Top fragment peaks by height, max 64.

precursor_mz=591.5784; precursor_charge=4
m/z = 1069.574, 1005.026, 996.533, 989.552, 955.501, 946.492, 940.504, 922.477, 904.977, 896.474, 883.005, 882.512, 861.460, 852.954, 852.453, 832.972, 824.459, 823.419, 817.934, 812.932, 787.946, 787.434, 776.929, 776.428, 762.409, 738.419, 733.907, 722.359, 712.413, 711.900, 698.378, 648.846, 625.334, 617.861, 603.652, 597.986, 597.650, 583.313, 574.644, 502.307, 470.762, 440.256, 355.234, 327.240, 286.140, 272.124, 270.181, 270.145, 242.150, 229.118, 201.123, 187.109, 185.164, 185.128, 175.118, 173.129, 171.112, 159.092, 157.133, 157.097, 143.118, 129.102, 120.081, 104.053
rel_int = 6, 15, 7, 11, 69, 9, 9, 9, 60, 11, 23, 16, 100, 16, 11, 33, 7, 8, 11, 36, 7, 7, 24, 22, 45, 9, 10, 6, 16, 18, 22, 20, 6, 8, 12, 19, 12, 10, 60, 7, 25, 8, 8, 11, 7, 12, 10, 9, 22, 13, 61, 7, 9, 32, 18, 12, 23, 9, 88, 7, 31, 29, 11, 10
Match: AIGIVTSPTGAVIQDMRHVLER - near certain, 99%
PTMs: none | Calculated mass: 2362.2791 Da | Precursor mass error: +2.3 ppm | Share of listed intensity explained: 65% | Source protein: Exodeoxyribonuclease 7 large subunit (xseA, B2UMI1) | Residues the ladder does not order: A1-I2, G10-A11, I13-D15, M16-E21
Peak identities: 104.053 imm(M), 143.118 int. IG-CO, 157.133 a2, 171.112 int. IG, 173.129 int. VT-CO, 175.118 y1, 185.128 b2, 201.123 int. VT, 242.150 b3, 270.181 int. GIV, 286.140 int. TSP, 327.240 a4, 355.234 b4, 470.762 y7^2, 574.644 y15^3, 603.652 y16^3, 648.846 y10^2, 698.378 y11^2, 762.409 y13^2, 812.932 y14^2, 852.453 y15-H2O^2, 852.954 y15-NH3^2, 861.460 y15^2, 904.977 y16^2, 946.492 y17-H2O^2, 955.501 y17^2, 1005.026 y18^2

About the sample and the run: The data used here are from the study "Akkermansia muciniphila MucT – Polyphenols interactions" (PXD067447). The biological source of the sample is Akkermansia muciniphila ATCC BAA-835. Experimental condition: strain: MucT (ATCC BAA-835); material: cells; medium: basal medium; treatment: vehicle control; time: 12 h. Peptides were generated by digestion with trypsin. Setup: Orbitrap Exploris 480, HCD.